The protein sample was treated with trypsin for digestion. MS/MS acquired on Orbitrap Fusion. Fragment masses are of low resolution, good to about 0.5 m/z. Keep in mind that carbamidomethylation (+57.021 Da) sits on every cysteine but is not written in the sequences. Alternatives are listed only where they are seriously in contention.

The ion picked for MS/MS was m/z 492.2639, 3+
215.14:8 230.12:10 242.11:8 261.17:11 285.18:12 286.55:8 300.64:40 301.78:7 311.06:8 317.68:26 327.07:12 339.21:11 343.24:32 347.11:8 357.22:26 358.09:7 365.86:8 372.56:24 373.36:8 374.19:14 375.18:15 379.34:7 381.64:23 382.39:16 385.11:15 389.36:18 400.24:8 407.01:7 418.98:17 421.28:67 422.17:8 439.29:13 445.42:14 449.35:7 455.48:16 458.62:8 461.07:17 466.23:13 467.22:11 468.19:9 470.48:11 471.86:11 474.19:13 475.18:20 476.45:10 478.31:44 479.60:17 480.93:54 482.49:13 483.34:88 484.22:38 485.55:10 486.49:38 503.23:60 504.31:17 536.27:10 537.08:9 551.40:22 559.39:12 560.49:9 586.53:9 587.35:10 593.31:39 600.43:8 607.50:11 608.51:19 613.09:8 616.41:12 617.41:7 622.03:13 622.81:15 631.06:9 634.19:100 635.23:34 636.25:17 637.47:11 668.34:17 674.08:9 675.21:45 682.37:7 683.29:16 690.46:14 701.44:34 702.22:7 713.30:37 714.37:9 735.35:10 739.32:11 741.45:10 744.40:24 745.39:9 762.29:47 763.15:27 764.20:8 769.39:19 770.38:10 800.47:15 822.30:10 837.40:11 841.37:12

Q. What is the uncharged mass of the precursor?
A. The neutral mass is 1473.770 Da, from (m/z − 1.00728) × 3.

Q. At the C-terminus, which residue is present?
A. K (lysine).

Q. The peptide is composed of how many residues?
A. A total of 14 residues.

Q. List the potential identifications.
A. KAGM[+15.9949]VPLQMELGGK [secure]

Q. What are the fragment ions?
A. 261.17 -> y3, 300.64 -> b6++, 357.22 -> b7++ or y4-NH3, 374.19 -> y4, 381.64 -> y7++, 421.28 -> b8++, 503.23 -> y5 or b5, 536.27 -> y10++, 551.40 -> b10++, 634.19 -> y6, 635.23 -> y6 13C, 713.30 -> b7, 714.37 -> b7 13C, 762.29 -> y7, 763.15 -> y7 13C, 841.37 -> b8

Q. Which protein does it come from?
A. NADP-dependent glyceraldehyde-3-phosphate dehydrogenase (KP509_10G088600, A0A8T2U1G0), residues 255 to 268; the same sequence is also encoded elsewhere (other genes: 1).

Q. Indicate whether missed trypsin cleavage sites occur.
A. The chain stayed uncut after K1, which makes 1.